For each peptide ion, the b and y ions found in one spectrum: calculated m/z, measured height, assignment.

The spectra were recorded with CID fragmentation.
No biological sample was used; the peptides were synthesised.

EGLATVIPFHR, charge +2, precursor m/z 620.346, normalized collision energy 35
* 556.299 -> 100 [y4]
* 669.383 -> 51 [y5]
* 869.499 -> 27 [y7]
* 768.452 -> 26 [y6]
* 571.309 -> 12 [b6]
* 684.393 -> 10 [b7]
* 940.536 -> 10 [y8]
* 470.772 -> 8 [y8(2+)]
* 527.314 -> 6 [y9(2+)]
* 555.825 -> 6 [y10(2+)]
* 1065.573 -> 5 [b10]
* 300.155 -> 4 [b3]
* 371.193 -> 3 [b4]
* 472.240 -> 3 [b5]
* 312.178 -> 2 [y2]
* 435.253 -> 2 [y7(2+)]
* 459.246 -> 2 [y3]
* 187.071 -> 1 [b2]
* 533.290 -> 1 [b10(2+)]
* 781.445 -> 1 [b8]

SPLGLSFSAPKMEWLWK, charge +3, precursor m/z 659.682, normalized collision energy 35
* 840.434 -> 100 [y14(2+)]
* 896.976 -> 55 [y15(2+)]
* 755.382 -> 30 [y12(2+)]
* 811.924 -> 20 [y13(2+)]
* 711.866 -> 8 [y11(2+)]
* 298.176 -> 5 [b3]
* 468.282 -> 4 [b5]
* 559.297 -> 4 [y8(2+)]
* 638.331 -> 4 [y10(2+)]
* 355.198 -> 3 [b4]
* 594.815 -> 3 [y9(2+)]
* 632.355 -> 3 [y4]
* 1117.586 -> 3 [y8]
* 333.192 -> 1 [y2]
* 822.926 -> 1 [b15(2+)]
* 892.439 -> 1 [y6]
* 945.503 -> 1 [y16(2+)]

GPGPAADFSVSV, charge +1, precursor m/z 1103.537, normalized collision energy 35
* 899.426 -> 100 [b10]
* 949.463 -> 35 [y10]
* 566.257 -> 28 [b7]
* 713.325 -> 26 [b8]
* 986.458 -> 24 [b11]
* 800.357 -> 21 [b9]
* 892.441 -> 19 [y9]
* 451.230 -> 13 [b6]
* 380.193 -> 8 [b5]
* 1046.515 -> 5 [y11]
* 538.287 -> 4 [y5]
* 724.351 -> 4 [y7]
* 653.314 -> 3 [y6]

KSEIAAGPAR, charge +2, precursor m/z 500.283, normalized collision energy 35
* 871.463 -> 100 [y9]
* 542.305 -> 59 [y6]
* 471.267 -> 37 [y5]
* 655.389 -> 32 [y7]
* 400.230 -> 30 [y4]
* 784.431 -> 30 [y8]
* 458.261 -> 16 [b4]
* 529.298 -> 13 [b5]
* 343.209 -> 10 [y3]
* 600.335 -> 10 [b6]
* 175.119 -> 9 [y1]
* 657.357 -> 8 [b7]
* 825.446 -> 7 [b9]
* 328.198 -> 6 [y7(2+)]
* 345.177 -> 6 [b3]
* 413.227 -> 5 [b9(2+)]
* 216.134 -> 4 [b2]
* 436.235 -> 4 [y9(2+)]
* 329.182 -> 3 [b7(2+)]
* 392.719 -> 3 [y8(2+)]
* 271.656 -> 1 [y6(2+)]

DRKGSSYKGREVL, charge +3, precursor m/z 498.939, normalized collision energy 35
* 461.741 -> 100 [b8(2+)]
* 573.336 -> 57 [y5]
* 701.430 -> 18 [y6]
* 682.357 -> 17 [b12(2+)]
* 794.379 -> 13 [b7]
* 351.219 -> 9 [y6(2+)]
* 432.751 -> 9 [y7(2+)]
* 612.341 -> 8 [y11(2+)]
* 490.251 -> 6 [b9(2+)]
* 632.823 -> 6 [b11(2+)]
* 476.267 -> 3 [y8(2+)]
* 516.314 -> 3 [y4]
* 544.284 -> 3 [b5]
* 548.293 -> 3 [y10(2+)]
* 568.302 -> 3 [b10(2+)]
* 631.316 -> 3 [b6]
* 864.494 -> 3 [y7]
* 272.135 -> 2 [b2]
* 397.693 -> 2 [b7(2+)]
* 400.230 -> 2 [b3]
* 457.252 -> 2 [b4]
* 690.391 -> 2 [y12(2+)]
* 229.130 -> 1 [b4(2+)]
* 519.783 -> 1 [y9(2+)]

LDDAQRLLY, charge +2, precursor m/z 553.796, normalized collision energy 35
* 463.259 -> 100 [b8(2+)]
* 925.510 -> 48 [b8]
* 812.426 -> 24 [b7]
* 415.182 -> 23 [b4]
* 182.081 -> 20 [y1]
* 406.717 -> 19 [b7(2+)]
* 295.165 -> 14 [y2]
* 564.350 -> 14 [y4]
* 543.241 -> 7 [b5]
* 878.473 -> 7 [y7]
* 699.342 -> 6 [b6]
* 229.118 -> 5 [b2]
* 692.409 -> 5 [y5]
* 344.145 -> 4 [b3]
* 408.249 -> 3 [y3]
* 439.740 -> 3 [y7(2+)]
* 763.446 -> 3 [y6]
* 497.254 -> 1 [y8(2+)]
* 993.500 -> 1 [y8]